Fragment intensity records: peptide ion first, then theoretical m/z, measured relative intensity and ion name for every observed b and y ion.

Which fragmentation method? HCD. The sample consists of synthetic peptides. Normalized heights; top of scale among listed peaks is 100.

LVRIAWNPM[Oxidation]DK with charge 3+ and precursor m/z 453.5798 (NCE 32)
853.504,15.0 [b7]  806.350,2.0 [y6]  739.461,31.0 [b6]  623.324,10.0 [y10^2]
620.271,16.0 [y5]  606.813,3.0 [b10^2]  573.790,10.0 [y9^2]  553.382,80.0 [b5]
506.228,100.0 [y4]  482.345,13.0 [b4]  427.256,7.0 [b7^2]  409.175,15.0 [y3]
369.261,20.0 [b3]  310.639,1.0 [y5^2]  277.195,1.0 [b5^2]  262.140,14.0 [y2]
253.618,25.0 [y4^2]  213.160,5.0 [b2]  147.113,11.0 [y1]

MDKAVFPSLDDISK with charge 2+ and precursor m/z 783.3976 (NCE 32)
1319.721,1.0 [y12]  1219.566,4.0 [b11]  1191.626,21.0 [y11]  1120.589,29.0 [y10]
1021.520,68.0 [y9]  876.428,2.0 [b8]  874.452,100.0 [y8]  789.396,2.0 [b7]
777.399,9.0 [y7]  717.877,2.0 [y13^2]  710.345,3.0 [b13^2]  692.344,20.0 [b6]
690.367,7.0 [y6]  660.364,9.0 [y12^2]  577.283,12.0 [y5]  545.275,32.0 [b5]
462.256,17.0 [y4]  446.207,62.0 [b4]  375.170,20.0 [b3]  347.229,9.0 [y3]
247.075,7.0 [b2]  234.145,23.0 [y2]  147.113,8.0 [y1]

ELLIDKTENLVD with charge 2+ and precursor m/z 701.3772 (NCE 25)
1169.641,95.0 [b10]  1159.620,30.0 [y10]  1056.557,61.0 [b9]  1046.536,43.0 [y9]
942.514,9.0 [b8]  933.452,42.0 [y8]  818.425,5.0 [y7]  813.472,4.0 [b7]
712.424,3.0 [b6]  634.858,22.0 [b11^2]  585.324,100.0 [b10^2]  584.329,6.0 [b5]
580.314,3.0 [y10^2]  528.782,54.0 [b9^2]  469.302,14.0 [b4]  460.240,3.0 [y4]
356.218,54.0 [b3]  346.197,5.0 [y3]  243.134,78.0 [b2]  233.113,83.0 [y2]
134.045,6.0 [y1]

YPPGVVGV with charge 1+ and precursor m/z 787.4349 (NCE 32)
670.356,7.0 [b7]  624.372,100.0 [y7]  613.334,26.0 [b6]  527.319,26.0 [y6]
514.266,38.0 [b5]  415.198,12.0 [b4]  358.176,5.0 [b3]  274.176,4.0 [y3]
261.123,42.0 [b2]

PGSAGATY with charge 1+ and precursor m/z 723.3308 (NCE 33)
542.257,59.0 [b7]  441.209,96.0 [b6]  370.172,65.0 [b5]  313.151,86.0 [b4]
283.129,40.0 [y2]  242.114,100.0 [b3]  182.081,11.0 [y1]  155.081,42.0 [b2]